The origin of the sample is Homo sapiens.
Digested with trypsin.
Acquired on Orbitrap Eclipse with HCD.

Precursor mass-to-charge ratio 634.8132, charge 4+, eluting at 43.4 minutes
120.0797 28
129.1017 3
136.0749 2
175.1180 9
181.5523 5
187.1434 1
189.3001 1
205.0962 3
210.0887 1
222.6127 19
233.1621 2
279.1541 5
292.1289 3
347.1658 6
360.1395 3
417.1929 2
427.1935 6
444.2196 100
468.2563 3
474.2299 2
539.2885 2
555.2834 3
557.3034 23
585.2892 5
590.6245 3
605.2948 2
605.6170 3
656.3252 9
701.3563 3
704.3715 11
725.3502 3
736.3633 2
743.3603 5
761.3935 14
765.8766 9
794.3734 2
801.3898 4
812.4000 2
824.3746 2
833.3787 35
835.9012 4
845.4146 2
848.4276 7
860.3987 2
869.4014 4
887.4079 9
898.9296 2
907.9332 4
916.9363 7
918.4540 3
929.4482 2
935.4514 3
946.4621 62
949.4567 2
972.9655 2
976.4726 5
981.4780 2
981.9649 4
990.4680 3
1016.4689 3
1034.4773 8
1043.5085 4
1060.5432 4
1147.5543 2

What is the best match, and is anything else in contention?
RPVDSYDIPKTEEASSGFLPGDR
ID confidence: secure, 99%

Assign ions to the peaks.
175.1180 -> y1+, 347.1658 -> y3+, 444.2196 -> y4+, 222.6127 -> y4++, 557.3034 -> y5+, 279.1541 -> y5++, 704.3715 -> y6+, 761.3935 -> y7+, 848.4276 -> y8+, 935.4514 -> y9+, 468.2563 -> b4+, 555.2834 -> b5+, 833.3787 -> b7+, 417.1929 -> b7++, 946.4621 -> b8+, 1043.5085 -> b9+, 701.3563 -> b12++, 765.8766 -> b13++, 801.3898 -> b14++, 916.9363 -> b17++, 990.4680 -> b18++, 427.1935 -> y4-NH3+, 539.2885 -> y5-H2O+, 929.4482 -> b8-NH3+, 835.9012 -> b15-H2O++, 907.9332 -> b17-H2O++, 981.4780 -> b18-H2O++, 981.9649 -> b18-NH3++, 205.0962 -> GF internal, 292.1289 -> SGF internal, 360.1395 -> TEE internal, 585.2892 -> PKTEE internal, 656.3252 -> PKTEEA internal, 120.0797 -> F immonium, 136.0749 -> Y immonium

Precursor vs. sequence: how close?
Referenced to the computed m/z of 634.8133, the error is -0.2 ppm.

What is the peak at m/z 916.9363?
Peak m/z 916.9363 -> b17++: the first 17 residues (RPVDSYDIPKTEEASSG), charge 2+.

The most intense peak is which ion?
m/z 444.2196 is due to y4+, that is, the last 4 residues (PGDR), charge 1+.

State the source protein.
LIM domain only protein 7 (LMO7, Q8WWI1), residues 1396 to 1418.